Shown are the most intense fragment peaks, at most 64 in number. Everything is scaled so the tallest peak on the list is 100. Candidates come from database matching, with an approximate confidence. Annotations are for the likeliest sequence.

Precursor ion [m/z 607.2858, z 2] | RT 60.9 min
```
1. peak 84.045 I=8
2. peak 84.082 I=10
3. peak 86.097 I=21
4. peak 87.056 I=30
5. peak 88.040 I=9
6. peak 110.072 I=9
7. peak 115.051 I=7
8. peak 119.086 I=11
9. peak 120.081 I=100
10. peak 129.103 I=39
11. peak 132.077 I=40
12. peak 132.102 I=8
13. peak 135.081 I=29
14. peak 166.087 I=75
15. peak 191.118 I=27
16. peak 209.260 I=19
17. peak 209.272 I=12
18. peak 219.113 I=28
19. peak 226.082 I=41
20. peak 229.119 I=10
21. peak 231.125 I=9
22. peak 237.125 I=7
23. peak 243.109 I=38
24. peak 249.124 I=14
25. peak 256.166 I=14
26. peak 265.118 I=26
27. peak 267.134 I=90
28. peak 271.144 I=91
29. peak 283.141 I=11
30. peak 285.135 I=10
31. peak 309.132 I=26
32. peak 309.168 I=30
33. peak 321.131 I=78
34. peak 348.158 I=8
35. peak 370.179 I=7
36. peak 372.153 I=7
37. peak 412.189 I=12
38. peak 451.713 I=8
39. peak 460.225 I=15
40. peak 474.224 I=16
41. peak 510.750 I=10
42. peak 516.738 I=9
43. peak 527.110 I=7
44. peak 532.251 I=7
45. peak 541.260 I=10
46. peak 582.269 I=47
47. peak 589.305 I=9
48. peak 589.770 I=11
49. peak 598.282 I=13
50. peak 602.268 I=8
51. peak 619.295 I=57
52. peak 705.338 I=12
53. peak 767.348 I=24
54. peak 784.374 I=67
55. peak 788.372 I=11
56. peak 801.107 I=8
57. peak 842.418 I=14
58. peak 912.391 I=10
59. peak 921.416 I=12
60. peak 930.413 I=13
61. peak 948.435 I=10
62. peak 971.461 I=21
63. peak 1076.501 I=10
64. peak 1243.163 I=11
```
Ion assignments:
y(1) 166.087
y(2) 267.134
y(6) 842.418
y(7) 971.461
b(2) 243.109
b(3) 372.153
b(6) 784.374
b(7)++ 474.224
y(2)-H2O 249.124
y(3)-H2O 412.189
y(8)-H2O++ 541.260
b(2)-NH3 226.082
b(5)-H2O 619.295
b(6)-NH3 767.348
b(7)-NH3 930.413
a(1) 87.056
prec-H2O++ 598.282
int. YT-CO 237.125
int. YT 265.118
int. HF 285.135
imm E-H2O 84.045
imm K-NH3 84.082
imm H 110.072
imm F 120.081
Candidates: {"NQEKHFYTF": "99%"}
Theoretical neutral mass: 1212.5564 Da; Bonds covered: 5 of 8; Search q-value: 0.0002; Organism: Homo sapiens; Observed mass: 1212.557 Da; Residues whose order the peaks leave open: N1-Q2, K4-F6

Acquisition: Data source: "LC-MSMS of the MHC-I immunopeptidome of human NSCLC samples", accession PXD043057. Sample species: Homo sapiens. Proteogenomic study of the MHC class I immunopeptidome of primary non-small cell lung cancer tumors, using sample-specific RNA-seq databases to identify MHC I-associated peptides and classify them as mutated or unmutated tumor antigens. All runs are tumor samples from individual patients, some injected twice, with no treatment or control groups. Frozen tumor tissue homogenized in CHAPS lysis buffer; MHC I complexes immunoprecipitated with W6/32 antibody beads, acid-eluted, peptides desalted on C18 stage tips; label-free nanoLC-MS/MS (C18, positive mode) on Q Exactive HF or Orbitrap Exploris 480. Sample conditions: material: lung tumor tissue; clinical group: non-small cell lung carcinoma; extract: MHC class I immunoprecipitation (W6/32), eluted peptides. Peptides analyzed as is, no protease digest.